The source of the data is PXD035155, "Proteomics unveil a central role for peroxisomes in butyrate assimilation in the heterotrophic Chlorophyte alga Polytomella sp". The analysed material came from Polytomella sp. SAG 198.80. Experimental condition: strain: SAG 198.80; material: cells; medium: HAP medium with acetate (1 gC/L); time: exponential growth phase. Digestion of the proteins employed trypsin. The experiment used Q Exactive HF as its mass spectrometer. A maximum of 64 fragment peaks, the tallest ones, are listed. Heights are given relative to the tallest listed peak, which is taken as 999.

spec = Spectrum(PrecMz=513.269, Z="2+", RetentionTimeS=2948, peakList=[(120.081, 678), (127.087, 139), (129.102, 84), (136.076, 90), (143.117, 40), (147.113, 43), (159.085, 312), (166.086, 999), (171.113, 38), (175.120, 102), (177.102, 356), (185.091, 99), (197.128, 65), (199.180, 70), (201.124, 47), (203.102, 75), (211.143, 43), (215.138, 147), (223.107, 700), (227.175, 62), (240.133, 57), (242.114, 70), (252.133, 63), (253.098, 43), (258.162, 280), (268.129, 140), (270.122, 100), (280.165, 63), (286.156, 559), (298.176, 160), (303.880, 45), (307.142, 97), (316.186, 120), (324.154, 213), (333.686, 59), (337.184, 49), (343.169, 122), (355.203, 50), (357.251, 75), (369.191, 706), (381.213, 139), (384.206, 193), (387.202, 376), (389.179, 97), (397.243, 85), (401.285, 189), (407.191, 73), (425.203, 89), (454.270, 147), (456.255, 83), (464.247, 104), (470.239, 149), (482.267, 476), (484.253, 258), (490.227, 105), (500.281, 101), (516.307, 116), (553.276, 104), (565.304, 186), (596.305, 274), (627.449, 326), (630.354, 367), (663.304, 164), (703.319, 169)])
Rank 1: VWTITTTGF (99%)
Mods: none | Formula: C49H72N10O14 | Theoretical neutral mass: 1024.5229 Da | Backbone bonds with an ion: 7 of 8 | Measured neutral mass: 1024.523 Da | Order taken from the database: V1-W2
Fragment assignments:
  166.086 y1
  223.107 y2
  324.154 y3
  425.203 y4
  286.156 b2
  387.202 b3
  500.281 b4
  407.191 y4-H2O
  369.191 b3-H2O
  258.162 a2
  185.091 TT-H2O internal
  197.128 TI-H2O internal
  203.102 TT internal
  215.138 TI internal
  298.176 TIT-H2O internal
  316.186 TIT internal
  120.081 imm F